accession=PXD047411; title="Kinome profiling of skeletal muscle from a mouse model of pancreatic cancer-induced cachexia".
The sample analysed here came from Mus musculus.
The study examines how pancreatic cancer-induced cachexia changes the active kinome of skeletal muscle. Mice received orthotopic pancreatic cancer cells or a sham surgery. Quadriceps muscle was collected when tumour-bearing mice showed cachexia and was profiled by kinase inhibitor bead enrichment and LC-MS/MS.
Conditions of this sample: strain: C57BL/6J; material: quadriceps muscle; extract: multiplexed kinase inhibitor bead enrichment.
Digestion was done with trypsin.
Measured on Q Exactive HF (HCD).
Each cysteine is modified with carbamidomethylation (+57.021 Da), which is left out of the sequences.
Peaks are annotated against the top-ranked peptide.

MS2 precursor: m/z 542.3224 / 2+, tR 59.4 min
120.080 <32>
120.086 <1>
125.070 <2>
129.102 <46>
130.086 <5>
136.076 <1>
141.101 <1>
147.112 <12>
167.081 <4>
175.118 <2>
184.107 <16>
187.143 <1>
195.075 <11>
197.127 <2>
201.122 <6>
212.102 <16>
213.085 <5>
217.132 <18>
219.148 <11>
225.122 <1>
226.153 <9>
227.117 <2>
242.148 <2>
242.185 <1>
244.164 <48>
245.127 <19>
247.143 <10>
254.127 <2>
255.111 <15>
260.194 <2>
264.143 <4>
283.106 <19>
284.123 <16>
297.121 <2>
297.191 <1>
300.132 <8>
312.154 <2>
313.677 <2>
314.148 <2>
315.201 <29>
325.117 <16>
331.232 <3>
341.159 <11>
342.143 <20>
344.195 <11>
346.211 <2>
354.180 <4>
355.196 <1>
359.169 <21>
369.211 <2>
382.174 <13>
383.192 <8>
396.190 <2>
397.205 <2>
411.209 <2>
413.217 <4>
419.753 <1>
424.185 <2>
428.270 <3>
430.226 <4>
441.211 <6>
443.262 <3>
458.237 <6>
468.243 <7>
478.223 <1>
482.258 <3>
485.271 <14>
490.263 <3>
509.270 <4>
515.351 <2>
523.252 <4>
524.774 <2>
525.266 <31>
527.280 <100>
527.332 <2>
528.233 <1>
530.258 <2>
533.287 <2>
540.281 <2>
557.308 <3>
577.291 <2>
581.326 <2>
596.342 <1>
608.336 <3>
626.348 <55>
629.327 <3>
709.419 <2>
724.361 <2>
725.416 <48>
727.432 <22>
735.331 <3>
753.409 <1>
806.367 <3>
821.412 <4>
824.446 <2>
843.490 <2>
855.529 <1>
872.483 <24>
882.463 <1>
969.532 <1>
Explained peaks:
129.102,y1-H2O
130.086,y1-NH3
147.112,y1
201.122,a2
242.185,y2-H2O
260.194,y2
312.154,b6-NH3^2+
331.232,y3
419.753,y8-NH3^2+
428.270,y8^2+
515.351,y5
709.419,y7-H2O
725.416,a7
727.432,y7
753.409,b7
824.446,b8
855.529,y8
Proposed sequence: DLKPDAIAIK
Probability: 80%
Alternatives: none